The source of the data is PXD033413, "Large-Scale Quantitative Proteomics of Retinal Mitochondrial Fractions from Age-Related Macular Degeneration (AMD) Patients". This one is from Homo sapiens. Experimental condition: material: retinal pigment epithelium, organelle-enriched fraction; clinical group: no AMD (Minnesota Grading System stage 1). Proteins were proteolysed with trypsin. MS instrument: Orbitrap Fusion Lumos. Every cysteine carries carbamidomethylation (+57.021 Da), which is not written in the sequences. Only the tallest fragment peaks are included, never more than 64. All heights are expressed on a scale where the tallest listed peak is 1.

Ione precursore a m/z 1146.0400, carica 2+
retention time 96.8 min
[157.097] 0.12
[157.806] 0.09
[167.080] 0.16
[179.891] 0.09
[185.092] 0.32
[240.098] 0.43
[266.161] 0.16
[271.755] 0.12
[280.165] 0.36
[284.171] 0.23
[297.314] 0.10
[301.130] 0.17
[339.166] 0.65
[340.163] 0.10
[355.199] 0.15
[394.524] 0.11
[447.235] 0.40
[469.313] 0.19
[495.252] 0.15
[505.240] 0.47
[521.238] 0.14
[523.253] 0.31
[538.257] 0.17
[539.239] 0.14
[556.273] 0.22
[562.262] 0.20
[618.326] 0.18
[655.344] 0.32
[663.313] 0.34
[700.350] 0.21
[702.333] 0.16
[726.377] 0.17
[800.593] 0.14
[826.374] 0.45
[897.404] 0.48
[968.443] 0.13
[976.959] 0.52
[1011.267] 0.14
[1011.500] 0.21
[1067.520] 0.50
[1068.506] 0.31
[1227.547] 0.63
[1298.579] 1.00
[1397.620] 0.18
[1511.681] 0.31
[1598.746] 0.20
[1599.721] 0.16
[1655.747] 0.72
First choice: [Glu->pyro-Glu]-EQVPSLGSNVACGLAYTDYHK (favoured)
Interpreted peaks:
internal PS-CO 157.097
internal PS-H2O 167.080
internal PS 185.092
b2 240.098
y2-H2O 266.161
y2 284.171
internal YH 301.130
b3 339.166
internal PSLG 355.199
y3 447.235
b5-H2O 505.240
b5 523.253
internal PSLGSN 556.273
y4 562.262
b6-H2O 618.326
y5 663.313
y6 826.374
y7 897.404
y18-NH3++ 968.443
y18++ 976.959
y9 1067.520
y10 1227.547
y11 1298.579
y13 1511.681
y14 1598.746
y15 1655.747